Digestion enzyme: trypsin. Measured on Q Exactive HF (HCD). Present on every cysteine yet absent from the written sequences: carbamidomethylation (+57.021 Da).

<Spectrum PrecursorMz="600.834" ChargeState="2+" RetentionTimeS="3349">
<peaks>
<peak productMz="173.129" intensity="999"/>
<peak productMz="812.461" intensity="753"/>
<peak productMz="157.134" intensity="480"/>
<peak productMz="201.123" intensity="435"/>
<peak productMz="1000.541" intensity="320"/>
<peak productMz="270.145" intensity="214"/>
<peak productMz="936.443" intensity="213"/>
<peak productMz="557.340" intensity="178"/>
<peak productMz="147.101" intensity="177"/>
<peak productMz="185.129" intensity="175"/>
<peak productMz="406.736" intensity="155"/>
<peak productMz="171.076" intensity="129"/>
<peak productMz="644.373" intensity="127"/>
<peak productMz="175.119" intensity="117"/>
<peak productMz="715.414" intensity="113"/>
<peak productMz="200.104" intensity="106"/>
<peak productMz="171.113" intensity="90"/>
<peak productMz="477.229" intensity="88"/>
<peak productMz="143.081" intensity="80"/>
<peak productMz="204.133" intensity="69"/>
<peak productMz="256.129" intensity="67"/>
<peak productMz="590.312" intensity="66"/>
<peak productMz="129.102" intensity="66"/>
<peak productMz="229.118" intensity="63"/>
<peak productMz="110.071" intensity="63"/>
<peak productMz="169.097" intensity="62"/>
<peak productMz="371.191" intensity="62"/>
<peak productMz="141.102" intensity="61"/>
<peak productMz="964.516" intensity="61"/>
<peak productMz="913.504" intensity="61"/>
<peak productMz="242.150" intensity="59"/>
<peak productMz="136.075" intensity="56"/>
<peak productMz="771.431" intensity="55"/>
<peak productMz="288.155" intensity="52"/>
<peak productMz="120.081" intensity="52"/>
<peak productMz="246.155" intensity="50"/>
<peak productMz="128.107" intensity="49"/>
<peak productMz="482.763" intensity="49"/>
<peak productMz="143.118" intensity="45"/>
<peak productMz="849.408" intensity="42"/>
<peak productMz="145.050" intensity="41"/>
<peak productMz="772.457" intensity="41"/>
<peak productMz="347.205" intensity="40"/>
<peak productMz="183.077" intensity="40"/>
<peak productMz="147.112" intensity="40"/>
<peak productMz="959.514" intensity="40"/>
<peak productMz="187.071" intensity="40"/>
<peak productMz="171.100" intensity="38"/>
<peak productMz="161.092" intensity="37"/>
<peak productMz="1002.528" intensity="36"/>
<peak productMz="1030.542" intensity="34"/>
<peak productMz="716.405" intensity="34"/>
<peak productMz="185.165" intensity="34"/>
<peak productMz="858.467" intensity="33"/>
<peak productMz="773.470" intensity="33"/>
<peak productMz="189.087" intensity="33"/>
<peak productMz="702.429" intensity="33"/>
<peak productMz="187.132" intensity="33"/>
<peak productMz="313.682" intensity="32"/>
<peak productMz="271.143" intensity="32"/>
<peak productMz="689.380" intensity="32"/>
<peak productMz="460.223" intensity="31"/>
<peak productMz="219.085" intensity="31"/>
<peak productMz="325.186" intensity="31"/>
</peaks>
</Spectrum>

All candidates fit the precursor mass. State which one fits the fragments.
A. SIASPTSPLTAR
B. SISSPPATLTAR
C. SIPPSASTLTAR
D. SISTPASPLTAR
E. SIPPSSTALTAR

Chosen: D (SISTPASPLTAR).

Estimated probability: 0.99
Fragment assignments: internal PA-28 141.102; internal ST-28 161.092; internal PA 169.097; internal ST-18 171.076; a2 173.129; y1 175.119; internal ST 189.087; b2 201.123; y2 246.155; internal PAS 256.129; b3-18 270.145; b3 288.155; y6-18^2 313.682; y3 347.205; b4-18 371.191; y8^2 406.736; y5 557.340; y6 644.373; y7 715.414; y8 812.461; y9 913.504; y10 1000.541